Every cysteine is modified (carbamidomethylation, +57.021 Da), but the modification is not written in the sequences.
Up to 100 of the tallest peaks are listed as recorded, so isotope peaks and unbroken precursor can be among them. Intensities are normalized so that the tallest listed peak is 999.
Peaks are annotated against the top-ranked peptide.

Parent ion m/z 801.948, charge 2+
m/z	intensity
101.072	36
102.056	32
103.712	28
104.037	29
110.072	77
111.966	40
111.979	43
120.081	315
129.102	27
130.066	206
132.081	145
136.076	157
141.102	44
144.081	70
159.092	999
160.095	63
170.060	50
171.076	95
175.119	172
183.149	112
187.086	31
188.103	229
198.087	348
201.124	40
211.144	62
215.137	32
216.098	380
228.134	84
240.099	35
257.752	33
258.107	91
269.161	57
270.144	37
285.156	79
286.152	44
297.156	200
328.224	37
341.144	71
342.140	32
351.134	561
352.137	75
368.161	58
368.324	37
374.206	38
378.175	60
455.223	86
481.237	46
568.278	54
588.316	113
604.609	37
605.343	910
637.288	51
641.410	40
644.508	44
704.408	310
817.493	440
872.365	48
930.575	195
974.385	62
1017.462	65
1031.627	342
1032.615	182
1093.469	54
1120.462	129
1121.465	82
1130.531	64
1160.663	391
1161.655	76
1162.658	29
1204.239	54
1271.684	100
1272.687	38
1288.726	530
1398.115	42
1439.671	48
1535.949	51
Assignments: 175.12: y1, 605.34: y5, 704.41: y6, 817.49: y7, 930.58: y8, 1031.63: y9, 1160.66: y10, 1288.73: y11, 216.10: b2, 378.18: y3-NH3, 588.32: y5-NH3, 198.09: b2-H2O, 297.16: b3-H2O, 188.10: a2, 183.15: int PL-CO, 201.12: int TV, 211.14: int PL, 228.13: int VQ, 240.10: int QE-H2O, 258.11: int QE, 328.22: int TLL, 374.21: int PLY, 101.07: Q immonium, 102.06: E immonium, 136.08: Y immonium
Rank 1: NTVQETLLVPLYGR (99%)
PTMs: none
Chemical formula: C72H119N19O22
Calculated mass: 1601.8777 Da
Bond coverage: 9 of 13
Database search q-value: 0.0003
Order not shown by the fragments: N1-T2, P10-G13

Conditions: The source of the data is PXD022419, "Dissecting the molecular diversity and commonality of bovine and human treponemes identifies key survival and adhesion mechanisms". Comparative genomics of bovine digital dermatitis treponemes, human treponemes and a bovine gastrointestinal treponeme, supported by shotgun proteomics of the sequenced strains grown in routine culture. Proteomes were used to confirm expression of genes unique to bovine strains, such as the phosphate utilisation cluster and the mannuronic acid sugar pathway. Recorded for this sample: organism: Treponema pedis; material: cell pellet. Digested with trypsin. The peptides were measured on Q Exactive.